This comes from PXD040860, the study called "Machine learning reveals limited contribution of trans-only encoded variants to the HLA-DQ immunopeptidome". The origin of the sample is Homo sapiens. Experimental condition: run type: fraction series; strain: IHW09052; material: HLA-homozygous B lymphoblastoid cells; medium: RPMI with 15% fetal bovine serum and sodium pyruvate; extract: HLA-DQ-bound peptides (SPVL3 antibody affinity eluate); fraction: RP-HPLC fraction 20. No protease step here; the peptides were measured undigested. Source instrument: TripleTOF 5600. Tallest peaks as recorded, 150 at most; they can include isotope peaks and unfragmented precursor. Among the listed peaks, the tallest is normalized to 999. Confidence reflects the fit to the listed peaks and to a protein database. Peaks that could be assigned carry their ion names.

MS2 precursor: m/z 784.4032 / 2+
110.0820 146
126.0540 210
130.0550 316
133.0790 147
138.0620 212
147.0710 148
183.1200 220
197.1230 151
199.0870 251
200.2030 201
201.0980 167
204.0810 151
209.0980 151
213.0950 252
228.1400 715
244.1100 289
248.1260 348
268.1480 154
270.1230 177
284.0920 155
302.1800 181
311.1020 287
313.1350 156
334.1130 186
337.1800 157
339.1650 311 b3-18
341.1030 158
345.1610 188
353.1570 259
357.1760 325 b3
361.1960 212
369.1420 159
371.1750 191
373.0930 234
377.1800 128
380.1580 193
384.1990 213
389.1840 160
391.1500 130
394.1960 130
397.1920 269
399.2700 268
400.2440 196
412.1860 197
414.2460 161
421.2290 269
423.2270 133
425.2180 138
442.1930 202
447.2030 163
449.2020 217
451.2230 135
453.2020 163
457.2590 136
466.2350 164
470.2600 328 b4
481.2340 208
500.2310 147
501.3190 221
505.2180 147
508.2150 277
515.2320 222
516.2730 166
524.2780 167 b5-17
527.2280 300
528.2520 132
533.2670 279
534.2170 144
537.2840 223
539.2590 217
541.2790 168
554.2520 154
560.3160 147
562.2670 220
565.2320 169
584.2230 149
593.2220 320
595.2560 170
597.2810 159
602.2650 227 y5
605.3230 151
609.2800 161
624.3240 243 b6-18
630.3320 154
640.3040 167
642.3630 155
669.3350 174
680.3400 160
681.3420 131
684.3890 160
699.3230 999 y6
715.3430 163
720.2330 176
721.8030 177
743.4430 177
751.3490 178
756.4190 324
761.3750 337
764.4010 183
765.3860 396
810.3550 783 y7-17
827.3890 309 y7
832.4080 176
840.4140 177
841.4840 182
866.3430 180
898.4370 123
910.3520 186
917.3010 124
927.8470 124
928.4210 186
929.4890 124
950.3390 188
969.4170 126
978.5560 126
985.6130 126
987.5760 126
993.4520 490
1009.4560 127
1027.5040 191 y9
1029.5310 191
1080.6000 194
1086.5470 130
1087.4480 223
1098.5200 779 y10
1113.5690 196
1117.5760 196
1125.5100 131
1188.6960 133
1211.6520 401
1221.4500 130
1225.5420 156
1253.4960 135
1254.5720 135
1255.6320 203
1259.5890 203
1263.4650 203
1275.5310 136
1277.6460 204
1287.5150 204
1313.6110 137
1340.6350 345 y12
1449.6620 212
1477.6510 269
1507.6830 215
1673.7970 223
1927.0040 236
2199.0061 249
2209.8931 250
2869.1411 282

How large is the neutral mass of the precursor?
First m/z − 1.00728, then × 2: 1566.792 Da.

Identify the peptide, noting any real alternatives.
* NIELATVQPGQNFH [90%]

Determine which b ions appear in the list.
b3 and b4.